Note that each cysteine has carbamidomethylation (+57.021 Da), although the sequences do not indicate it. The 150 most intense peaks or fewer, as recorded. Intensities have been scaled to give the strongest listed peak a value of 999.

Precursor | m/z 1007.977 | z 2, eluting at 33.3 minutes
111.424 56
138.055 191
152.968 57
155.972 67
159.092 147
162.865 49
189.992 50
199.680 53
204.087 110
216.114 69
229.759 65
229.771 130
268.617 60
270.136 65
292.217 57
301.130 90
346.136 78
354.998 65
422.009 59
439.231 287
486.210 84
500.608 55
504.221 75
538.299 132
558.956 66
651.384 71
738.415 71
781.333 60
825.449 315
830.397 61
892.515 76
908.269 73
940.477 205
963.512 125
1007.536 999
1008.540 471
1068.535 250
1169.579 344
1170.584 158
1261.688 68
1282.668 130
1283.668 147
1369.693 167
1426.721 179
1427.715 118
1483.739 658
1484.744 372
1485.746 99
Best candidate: GGSSGWGGSLTQDSSLVTYR (confidence 99%)
Modified residues: none | Formula: C85H131N25O32 | Calculated mass: 2013.9392 Da | Bond coverage: 13 of 19 | Neutral mass: 2013.939 Da | Order not fixed by the main ion series: G1-G5, T18-R20
Annotation: 1483.739 is y14 | 1484.744 is y14 M+1 | 1169.579 is y10 | 825.449 is y7 | 439.231 is y3 | 1068.535 is y9 | 940.477 is y8 | 1426.721 is y13 | 1369.693 is y12 | 1170.584 is y10 M+1 | 159.092 is imm(W) | 1283.668 is y11 M+1 | 538.299 is y4 | 1282.668 is y11 | 1427.715 is y13 M+1 | 1485.746 is y14 M+2 | 301.130 is int GWG | 346.136 is b5 | 738.415 is y6 | 651.384 is y5

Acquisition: Digested with trypsin. The peptides were measured on Q Exactive.